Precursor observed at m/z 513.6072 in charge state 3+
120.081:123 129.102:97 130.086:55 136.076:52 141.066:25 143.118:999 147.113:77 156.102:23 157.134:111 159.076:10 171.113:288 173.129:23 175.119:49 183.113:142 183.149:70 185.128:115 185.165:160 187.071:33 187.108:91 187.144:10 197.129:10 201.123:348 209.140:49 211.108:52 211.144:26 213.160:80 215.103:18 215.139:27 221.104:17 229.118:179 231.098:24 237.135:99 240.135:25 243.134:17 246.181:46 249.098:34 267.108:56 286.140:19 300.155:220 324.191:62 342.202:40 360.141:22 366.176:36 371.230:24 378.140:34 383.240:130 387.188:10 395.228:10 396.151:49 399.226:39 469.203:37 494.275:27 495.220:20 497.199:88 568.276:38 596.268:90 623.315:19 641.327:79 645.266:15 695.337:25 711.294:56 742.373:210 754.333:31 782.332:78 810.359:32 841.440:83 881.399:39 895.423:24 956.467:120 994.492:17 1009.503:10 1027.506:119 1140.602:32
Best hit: GLEVLADVTEEHVK
Confidence in the match: 0.99
PTMs: none | Calculated monoisotopic mass: 1537.7988 Da | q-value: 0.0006 | From protein: UPF0597 protein TDE_2144 (TDE_2144, Q73KS3) | Protein's organism: Treponema denticola
Fragment matches:
129.102,y1-H2O
130.086,y1-NH3
143.118,a2
147.113,y1
157.134,int. LA-CO
159.076,int. AD-CO
171.113,b2
173.129,int. VT-CO
183.113,int. VT-H2O
185.128,int. LA
185.165,int. VL-CO
187.071,int. AD
187.108,int. DV-CO
201.123,int. VT
209.140,int. HV-CO
211.108,int. EV-H2O
213.160,int. VL
215.103,int. DV
215.139,int. LE-CO
229.118,int. EV
231.098,int. TE
237.135,int. HV
243.134,int. LE
246.181,y2
249.098,int. EH-H2O
267.108,int. EH
286.140,int. ADV
300.155,b3
324.191,int. LEV-H2O
342.202,int. LEV
360.141,int. TEE
366.176,int. EHV
371.230,a4
378.140,int. EEH-H2O
383.240,y3
387.188,int. ADVT
396.151,int. EEH
399.226,b4
494.275,y4-H2O
495.220,int. EEHV
497.199,int. TEEH
623.315,y5-H2O
641.327,y5
742.373,y6
841.440,y7
956.467,y8
1027.506,y9

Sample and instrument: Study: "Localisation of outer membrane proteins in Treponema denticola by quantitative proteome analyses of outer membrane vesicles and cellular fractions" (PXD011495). In terms of species, the sample is from Treponema denticola ATCC 35405. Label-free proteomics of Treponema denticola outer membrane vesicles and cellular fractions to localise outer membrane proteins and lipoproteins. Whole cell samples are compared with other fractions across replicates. Recorded for this sample: strain: ATCC 35405. Protein digestion was performed with trypsin. The peptides were measured on Q Exactive.